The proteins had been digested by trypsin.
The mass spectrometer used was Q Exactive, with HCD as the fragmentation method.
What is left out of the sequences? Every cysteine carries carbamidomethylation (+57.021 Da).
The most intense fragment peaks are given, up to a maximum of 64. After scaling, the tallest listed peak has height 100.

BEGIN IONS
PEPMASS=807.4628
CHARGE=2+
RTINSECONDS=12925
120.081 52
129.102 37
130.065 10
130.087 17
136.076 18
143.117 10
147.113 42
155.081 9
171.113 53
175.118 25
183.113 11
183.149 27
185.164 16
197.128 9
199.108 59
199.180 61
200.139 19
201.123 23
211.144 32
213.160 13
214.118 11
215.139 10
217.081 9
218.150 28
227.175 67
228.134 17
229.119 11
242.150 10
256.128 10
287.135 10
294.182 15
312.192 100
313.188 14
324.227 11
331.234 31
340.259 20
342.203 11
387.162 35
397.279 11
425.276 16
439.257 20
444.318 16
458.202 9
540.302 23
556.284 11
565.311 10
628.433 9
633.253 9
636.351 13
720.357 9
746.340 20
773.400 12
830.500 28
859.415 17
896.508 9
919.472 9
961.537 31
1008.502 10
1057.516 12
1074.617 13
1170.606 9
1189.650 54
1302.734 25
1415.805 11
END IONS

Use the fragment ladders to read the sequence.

A precursor at m/z 807.4628 with charge 2+ means a neutral mass of 1612.911 Da.

We read the y series from the C-terminus, starting from water plus a proton (19.018):
y1 147.113: +128.095 = K
y2 218.150: +71.037 = A
y3 331.234: +113.084 = L/I
y4 444.318: +113.084 = L/I
y6 628.433: +184.115 = possibly A + L/I (order not shown)
y8 830.500: +202.067 = possibly A + M, or D + S (order not shown)
y9 961.537: +131.037 = M
y10 1074.617: +113.080 = L/I
y11 1189.650: +115.033 = D
y12 1302.734: +113.084 = L/I
y13 1415.805: +113.071 = L/I
Whole peptide (MH+) minus the last y ion: 198.11 = possibly P + T (order not shown)

Reading from the N-terminal end, the b series starts at a proton (1.007):
b2 199.108: +198.101 = possibly P + T (order not shown)
b3 312.192: +113.084 = L/I
b4 425.276: +113.084 = L/I
b5 540.302: +115.026 = D
b ion 1057.516: +517.214 = an open gap
b ion 1170.606: +113.090 = L/I

From b 1057.516, y 628.433 and the neutral mass: 71.02 = A

So far the sequence reads [198.101]LLDLM[202.067]ALLLAK, with masses in place of the unread parts. Any L could be I.

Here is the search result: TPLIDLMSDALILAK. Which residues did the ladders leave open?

198.101: TP, 198.100 by calculation
202.067: SD, 202.059 by calculation
The whole peptide comes to 1612.911 Da, against 1612.911 measured.

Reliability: 0.99
Assigned peaks: 129.102 -> y1-18; 130.087 -> y1-17; 147.113 -> y1; 171.113 -> a2; 183.149 -> int. PL-28; 199.108 -> b2; 199.180 -> int. LI-28; 200.139 -> y2-18; 201.123 -> y2-17; 211.144 -> int. PL; 218.150 -> y2; 227.175 -> int. LI; 229.119 -> int. ID; 294.182 -> b3-18; 312.192 -> b3; 324.227 -> int. PLI; 331.234 -> y3; 340.259 -> int. LIL; 342.203 -> int. LID; 397.279 -> a4; 425.276 -> b4; 439.257 -> int. PLID; 444.318 -> y4; 540.302 -> b5; 628.433 -> y6; 830.500 -> y8; 961.537 -> y9; 1057.516 -> b10; 1074.617 -> y10; 1170.606 -> b11; 1189.650 -> y11; 1302.734 -> y12; 1415.805 -> y13